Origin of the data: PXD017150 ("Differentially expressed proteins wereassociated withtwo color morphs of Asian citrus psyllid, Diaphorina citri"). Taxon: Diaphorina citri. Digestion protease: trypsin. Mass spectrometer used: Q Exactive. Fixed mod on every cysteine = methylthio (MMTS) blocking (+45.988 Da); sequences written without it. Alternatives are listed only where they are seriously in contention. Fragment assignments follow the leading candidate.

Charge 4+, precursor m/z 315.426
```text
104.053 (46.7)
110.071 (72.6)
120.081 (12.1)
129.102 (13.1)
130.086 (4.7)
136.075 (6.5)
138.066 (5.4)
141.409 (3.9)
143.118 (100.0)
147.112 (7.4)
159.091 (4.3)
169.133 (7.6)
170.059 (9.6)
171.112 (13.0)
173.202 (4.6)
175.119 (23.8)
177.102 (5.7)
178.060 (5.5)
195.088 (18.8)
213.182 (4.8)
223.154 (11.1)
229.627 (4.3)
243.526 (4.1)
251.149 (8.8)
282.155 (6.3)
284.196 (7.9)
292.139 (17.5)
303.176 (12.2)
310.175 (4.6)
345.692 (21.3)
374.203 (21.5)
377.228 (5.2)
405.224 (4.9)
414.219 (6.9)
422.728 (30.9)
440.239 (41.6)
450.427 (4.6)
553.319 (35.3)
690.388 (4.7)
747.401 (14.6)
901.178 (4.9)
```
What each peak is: 175.119 = y_1, 303.176 = y_2, 440.239 = y_3, 553.319 = y_4, 345.692 = y_5++, 747.401 = y_6, 374.203 = y_6++, 422.728 = y_7++, 282.155 = y_7+++, 171.112 = b_2, 284.196 = b_3, 414.219 = y_7-NH3++, 143.118 = a_2, 195.088 = int GH, 223.154 = int HI-CO, 251.149 = int HI, 292.139 = int PGH, 405.224 = int PGHI, 104.053 = M immonium, 110.071 = H immonium
Sequences that fit:
- IGIMPGHIHQR (99%)
PTMs: none
Formula: C55H91N19O13S
Matched intensity: 80%
Cleavages seen: 9 of 10
From protein: Succinate--CoA ligase [ADP/GDP-forming] subunit alpha, mitochondrial (LOC103506896, A0A1S3CX11)
Taxon: Diaphorina citri